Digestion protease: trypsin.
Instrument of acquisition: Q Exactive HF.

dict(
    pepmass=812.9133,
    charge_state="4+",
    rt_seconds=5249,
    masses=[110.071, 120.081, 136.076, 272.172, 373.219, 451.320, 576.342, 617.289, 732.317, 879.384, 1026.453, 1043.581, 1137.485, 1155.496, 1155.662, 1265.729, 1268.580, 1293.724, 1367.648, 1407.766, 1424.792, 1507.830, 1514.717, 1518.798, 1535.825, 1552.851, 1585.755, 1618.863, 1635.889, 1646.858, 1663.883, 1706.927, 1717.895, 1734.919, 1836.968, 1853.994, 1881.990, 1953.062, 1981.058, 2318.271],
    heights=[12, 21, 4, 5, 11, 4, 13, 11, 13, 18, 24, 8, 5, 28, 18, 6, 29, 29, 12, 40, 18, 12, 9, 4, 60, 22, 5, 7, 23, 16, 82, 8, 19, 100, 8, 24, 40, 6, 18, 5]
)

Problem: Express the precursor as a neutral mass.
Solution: With 1.00728 as the proton mass, (m/z − 1.00728) × 4 = 3247.624 Da.

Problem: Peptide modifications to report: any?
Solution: Yes. Modification(s): a TMTpro tag on the N-terminus.

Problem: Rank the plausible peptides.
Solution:
1. (+304.21)-RDPQELLHNQQAFVIEFFDEDTPR (confident)

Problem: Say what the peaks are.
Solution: 272.172 (y2), 373.219 (y3), 617.289 (y5), 732.317 (y6), 879.384 (y7), 1026.453 (y8), 1155.496 (y9), 1268.580 (y10), 1367.648 (y11), 1514.717 (y12), 1585.755 (y13), 576.342 (b2), 1043.581 (b6), 1293.724 (b8), 1407.766 (b9), 1535.825 (b10), 1663.883 (b11), 1734.919 (b12), 1881.990 (b13), 1981.058 (b14), 1137.485 (y9-H2O), 1518.798 (b10-NH3), 1646.858 (b11-NH3), 1717.895 (b12-NH3), 1265.729 (a8), 1507.830 (a10), 1635.889 (a11), 1706.927 (a12), 1853.994 (a13), 1953.062 (a14), 110.071 (immonium H), 120.081 (immonium F)

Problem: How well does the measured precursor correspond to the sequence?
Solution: theoretical_mz=812.9128; error=+0.6 ppm.

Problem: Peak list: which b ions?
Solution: b2, b6, b8, b9, b10, b11, b12, b13 and b14.

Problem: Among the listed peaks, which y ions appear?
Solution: y2, y3, y5, y6, y7, y8, y9, y10, y11, y12 and y13.